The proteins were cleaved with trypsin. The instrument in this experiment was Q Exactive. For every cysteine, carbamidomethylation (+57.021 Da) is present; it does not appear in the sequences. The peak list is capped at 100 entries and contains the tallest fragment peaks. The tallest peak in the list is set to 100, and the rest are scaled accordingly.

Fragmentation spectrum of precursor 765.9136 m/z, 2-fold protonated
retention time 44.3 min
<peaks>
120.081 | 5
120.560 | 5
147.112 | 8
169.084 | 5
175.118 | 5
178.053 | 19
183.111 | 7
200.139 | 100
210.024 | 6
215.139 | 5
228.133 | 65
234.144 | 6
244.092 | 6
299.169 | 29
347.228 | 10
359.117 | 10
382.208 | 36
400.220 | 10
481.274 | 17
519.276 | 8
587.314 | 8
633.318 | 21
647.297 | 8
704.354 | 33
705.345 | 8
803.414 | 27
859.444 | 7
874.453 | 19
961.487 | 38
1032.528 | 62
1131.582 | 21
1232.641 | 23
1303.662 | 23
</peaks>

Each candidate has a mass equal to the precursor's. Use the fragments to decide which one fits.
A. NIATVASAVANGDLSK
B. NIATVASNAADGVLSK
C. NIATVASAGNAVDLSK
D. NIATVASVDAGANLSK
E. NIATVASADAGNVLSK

Chosen: A (NIATVASAVANGDLSK). Matching the b and y ions to the spectrum gives 15 for A, 12 for B, 13 for C, 12 for D and 13 for E.

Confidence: high
Ion assignments:
200.139  a2
228.133  b2
1032.528  y11
961.487  y10
382.208  b4-H2O
704.354  y7
299.169  b3
803.414  y8
1232.641  y13
1131.582  y12
633.318  y6
874.453  y9
481.274  b5-H2O
400.220  b4
347.228  y3
519.276  y5
147.112  y1
234.144  y2